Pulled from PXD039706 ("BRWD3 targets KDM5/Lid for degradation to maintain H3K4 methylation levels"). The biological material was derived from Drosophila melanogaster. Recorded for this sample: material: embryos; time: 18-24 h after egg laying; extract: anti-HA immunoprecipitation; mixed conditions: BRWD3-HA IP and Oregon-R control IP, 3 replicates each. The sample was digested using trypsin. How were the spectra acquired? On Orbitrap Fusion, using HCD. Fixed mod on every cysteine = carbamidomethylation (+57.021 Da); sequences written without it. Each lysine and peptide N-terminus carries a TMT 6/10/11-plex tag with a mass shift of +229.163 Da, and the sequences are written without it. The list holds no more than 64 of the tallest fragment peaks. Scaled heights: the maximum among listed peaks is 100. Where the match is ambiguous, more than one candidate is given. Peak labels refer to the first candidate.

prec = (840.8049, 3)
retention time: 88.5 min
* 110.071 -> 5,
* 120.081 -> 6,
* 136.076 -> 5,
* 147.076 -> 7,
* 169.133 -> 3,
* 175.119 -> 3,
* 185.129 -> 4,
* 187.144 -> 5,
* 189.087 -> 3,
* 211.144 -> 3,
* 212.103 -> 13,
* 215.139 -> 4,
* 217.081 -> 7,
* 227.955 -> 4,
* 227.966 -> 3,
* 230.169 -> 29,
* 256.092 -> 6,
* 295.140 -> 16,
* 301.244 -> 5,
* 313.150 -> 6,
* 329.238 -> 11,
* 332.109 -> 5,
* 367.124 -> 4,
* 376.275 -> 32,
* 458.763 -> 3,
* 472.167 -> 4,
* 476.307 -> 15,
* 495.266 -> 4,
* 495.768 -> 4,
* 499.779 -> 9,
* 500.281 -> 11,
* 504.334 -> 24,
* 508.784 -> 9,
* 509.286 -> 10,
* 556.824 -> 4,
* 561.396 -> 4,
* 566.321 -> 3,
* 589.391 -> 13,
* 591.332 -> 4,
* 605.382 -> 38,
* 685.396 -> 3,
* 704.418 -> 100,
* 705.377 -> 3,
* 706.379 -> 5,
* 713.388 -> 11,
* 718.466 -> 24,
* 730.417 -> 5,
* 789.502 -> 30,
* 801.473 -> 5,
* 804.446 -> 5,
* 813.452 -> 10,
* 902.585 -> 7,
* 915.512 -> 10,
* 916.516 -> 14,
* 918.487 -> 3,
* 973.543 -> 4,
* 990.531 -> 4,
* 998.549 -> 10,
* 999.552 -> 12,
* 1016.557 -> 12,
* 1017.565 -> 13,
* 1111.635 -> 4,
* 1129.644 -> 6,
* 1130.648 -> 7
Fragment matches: y1 = 376.275 | y2 = 504.334 | y3 = 605.382 | y4 = 718.466 | y5 = 789.502 | y6 = 902.585 | b1 = 329.238 | b2 = 476.307 | b3 = 589.391 | b4 = 704.418 | b5 = 801.473 | b6 = 915.512 | b7 = 1016.557 | b8 = 1129.644 | b7-H2O = 998.549 | b8-H2O = 1111.635 | a1 = 301.244 | a3 = 561.396 | IA internal = 185.129 | TL-CO internal = 187.144 | SE-CO internal = 189.087 | PN internal = 212.103 | TL internal = 215.139 | SE internal = 217.081 | PNT-H2O internal = 295.140 | PNT internal = 313.150 | SED internal = 332.109 | imm F = 120.081 | whole tag = 230.169 | b7-H2O M+1 = 999.552 | b7 M+1 = 1017.565 | b8 M+1 = 1130.648
Candidate sequences:
1. VFLDPNTLSEDGTIALTQK (0.99)
PTMs: only the fixed ones
Molecular formula: C107[13C]8H188N24[15N]2O36
Calculated mass: 2519.3889 Da
Error: +1.6 ppm
Intensity explained: 73%
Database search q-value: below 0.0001
Observed mass: 2519.393 Da
Order taken from the database: S9-T13